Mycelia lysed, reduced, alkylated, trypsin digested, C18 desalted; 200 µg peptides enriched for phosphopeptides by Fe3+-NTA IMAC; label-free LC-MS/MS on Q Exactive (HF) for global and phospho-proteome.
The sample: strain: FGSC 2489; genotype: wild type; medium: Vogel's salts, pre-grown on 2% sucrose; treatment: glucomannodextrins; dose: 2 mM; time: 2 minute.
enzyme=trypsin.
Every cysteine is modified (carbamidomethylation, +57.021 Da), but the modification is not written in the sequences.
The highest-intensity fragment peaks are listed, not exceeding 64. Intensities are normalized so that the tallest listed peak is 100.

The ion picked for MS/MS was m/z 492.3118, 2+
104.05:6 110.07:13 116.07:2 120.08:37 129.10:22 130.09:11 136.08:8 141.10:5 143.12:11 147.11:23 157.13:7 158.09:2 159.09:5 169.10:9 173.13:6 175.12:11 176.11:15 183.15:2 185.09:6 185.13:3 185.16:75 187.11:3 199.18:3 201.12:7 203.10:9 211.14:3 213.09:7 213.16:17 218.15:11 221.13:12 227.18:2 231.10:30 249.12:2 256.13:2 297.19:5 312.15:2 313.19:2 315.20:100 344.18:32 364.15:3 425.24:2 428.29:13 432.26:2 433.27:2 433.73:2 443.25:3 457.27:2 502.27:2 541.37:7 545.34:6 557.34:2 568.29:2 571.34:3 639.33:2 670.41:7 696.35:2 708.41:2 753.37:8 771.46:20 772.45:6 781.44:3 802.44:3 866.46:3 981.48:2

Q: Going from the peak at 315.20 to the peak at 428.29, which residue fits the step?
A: Gap of 113.09 observed, consistent with residue mass 113.08 for leucine or isoleucine (L/I).

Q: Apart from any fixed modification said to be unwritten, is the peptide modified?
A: No, nothing to report.

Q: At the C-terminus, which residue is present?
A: Lysine [K].

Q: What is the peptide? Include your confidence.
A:
1. IVTEILPAK 99%

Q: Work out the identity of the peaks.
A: 129.10 y1-H2O, 130.09 y1-NH3, 141.10 int(PA-CO), 147.11 y1, 169.10 int(PA), 183.15 int(LP-CO), 185.16 a2, 199.18 int(IL-CO), 201.12 y2-NH3, 203.10 int(TE-CO), 211.14 int(LP), 213.09 int(TE-H2O), 213.16 b2, 218.15 y2, 227.18 int(IL), 231.10 int(TE), 297.19 y3-H2O, 315.20 y3, 344.18 int(TEI), 425.24 b4-H2O, 428.29 y4, 443.25 b4, 457.27 int(TEIL), 541.37 y5, 670.41 y6, 771.46 y7

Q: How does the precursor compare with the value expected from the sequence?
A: Error +2.8 ppm vs. calculated m/z 492.3104.